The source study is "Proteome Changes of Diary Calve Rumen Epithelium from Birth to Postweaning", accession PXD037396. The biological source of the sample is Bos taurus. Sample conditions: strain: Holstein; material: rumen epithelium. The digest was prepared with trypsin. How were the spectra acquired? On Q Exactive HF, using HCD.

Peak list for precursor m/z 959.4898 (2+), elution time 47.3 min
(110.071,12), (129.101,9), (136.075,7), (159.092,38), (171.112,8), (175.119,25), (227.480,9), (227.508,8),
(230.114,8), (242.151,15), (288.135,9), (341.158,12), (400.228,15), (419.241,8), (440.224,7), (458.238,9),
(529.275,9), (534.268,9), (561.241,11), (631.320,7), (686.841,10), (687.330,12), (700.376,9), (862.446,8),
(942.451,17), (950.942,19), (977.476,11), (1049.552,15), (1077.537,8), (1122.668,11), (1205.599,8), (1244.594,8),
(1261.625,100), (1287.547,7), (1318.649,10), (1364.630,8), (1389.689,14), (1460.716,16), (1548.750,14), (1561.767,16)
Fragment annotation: 1261.625 is y10, 159.092 is imm W, 175.119 is y1, 1460.716 is y12, 1561.767 is y13, 1049.552 is y8, 242.151 is internal QL, 1389.689 is y11, 110.071 is imm H, 686.841 is y11-NH3++, 529.275 is b5, 288.135 is internal WT, 458.238 is b4, 700.376 is y5, 1244.594 is y10-NH3, 171.112 is b2, 440.224 is b4-H2O, 631.320 is y10++
Likeliest peptide: VAWTAQPDTFTHFQLR
Match probability: 99%
Mods: none
Elemental formula: C89H128N24O24
Precursor error: +6.1 ppm